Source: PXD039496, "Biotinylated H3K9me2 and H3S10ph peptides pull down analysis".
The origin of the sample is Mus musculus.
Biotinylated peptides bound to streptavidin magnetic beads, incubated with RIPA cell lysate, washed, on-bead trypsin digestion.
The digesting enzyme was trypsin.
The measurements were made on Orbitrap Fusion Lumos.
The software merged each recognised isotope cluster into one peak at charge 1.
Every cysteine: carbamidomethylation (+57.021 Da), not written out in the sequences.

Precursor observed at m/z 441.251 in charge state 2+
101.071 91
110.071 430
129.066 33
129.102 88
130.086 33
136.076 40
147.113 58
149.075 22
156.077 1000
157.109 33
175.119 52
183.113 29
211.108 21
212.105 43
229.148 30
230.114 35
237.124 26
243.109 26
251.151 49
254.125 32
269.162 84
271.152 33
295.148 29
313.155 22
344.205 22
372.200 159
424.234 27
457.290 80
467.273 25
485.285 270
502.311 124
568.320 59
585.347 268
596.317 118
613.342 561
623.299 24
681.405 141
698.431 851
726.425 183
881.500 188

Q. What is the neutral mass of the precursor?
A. The calculation (m/z − 1.00728) × 2 returns 880.487 Da.

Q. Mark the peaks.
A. 156.08 -> y(1) | 269.16 -> y(2) | 271.15 -> b(2) | 372.20 -> b(3) | 485.29 -> b(4) | 613.34 -> b(5) | 726.43 -> b(6) | 251.15 -> y(2)-H2O | 254.13 -> b(2)-NH3 | 467.27 -> b(4)-H2O | 596.32 -> b(5)-NH3 | 344.21 -> a(3) | 457.29 -> a(4) | 585.35 -> a(5) | 698.43 -> a(6) | 881.50 -> parent | 101.07 -> Q immonium | 110.07 -> H immonium

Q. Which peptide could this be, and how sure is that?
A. RNTLQLH
Reliability: very strong
Runners-up: none

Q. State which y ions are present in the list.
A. y1 and y2.

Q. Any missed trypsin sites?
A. Missed after R1; count 1.

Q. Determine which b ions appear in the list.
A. b2, b3, b4, b5 and b6.

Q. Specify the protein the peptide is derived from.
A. Large ribosomal subunit protein eL15 (Rpl15, Q9CZM2), residues 195 to 201.